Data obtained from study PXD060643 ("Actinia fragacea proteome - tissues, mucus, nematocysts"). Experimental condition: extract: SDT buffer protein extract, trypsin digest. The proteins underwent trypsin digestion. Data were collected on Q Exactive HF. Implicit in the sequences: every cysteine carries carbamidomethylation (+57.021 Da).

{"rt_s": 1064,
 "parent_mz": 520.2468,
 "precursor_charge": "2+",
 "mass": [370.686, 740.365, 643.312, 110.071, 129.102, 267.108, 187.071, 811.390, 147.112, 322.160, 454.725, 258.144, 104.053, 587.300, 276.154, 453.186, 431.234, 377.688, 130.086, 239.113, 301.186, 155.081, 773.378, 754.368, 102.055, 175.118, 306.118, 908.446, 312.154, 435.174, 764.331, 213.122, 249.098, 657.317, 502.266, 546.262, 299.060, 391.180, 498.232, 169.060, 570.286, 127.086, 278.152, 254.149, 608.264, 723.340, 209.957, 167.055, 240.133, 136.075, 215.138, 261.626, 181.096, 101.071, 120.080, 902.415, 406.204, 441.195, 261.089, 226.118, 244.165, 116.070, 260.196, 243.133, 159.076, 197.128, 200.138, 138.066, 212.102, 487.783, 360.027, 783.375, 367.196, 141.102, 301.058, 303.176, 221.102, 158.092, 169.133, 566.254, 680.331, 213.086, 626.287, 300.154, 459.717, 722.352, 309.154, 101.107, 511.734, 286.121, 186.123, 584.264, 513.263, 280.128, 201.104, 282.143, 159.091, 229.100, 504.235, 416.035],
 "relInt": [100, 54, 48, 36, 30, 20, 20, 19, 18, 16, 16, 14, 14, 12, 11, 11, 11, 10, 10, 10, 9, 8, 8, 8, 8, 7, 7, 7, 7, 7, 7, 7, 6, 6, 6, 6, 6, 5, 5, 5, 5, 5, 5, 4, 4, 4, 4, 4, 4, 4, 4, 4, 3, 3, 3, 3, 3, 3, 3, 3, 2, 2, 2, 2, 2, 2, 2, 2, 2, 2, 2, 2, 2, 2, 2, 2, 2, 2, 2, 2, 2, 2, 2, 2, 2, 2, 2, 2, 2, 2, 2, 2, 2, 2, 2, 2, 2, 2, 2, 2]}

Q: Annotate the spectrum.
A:
m/z 147.112: y1
m/z 276.154: y2
m/z 391.180: y3
m/z 587.300: y5
m/z 773.378: y6
m/z 902.415: y7
m/z 267.108: b2
m/z 453.186: b3
m/z 764.331: b6
m/z 129.102: y1-H2O
m/z 130.086: y1-NH3
m/z 258.144: y2-H2O
m/z 249.098: b2-H2O
m/z 435.174: b3-H2O
m/z 239.113: a2
m/z 511.734: precursor-NH3 2+
m/z 312.154: internal PVD
m/z 441.195: internal PVDE
m/z 498.232: internal WPVD
m/z 101.107: K immonium
m/z 102.055: E immonium
m/z 110.071: H immonium
m/z 159.091: W immonium

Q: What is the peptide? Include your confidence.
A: HEWPVDEK
Probability: 0.99
Other contenders: none close
Likely interfering peptide: EGIPPDQQR, 2+, precursor 520.26. Ions: y1 175.118, b2 187.071, b3 300.154, y2 303.176, y3 431.234, y4 546.262, y5 643.312, y6 740.365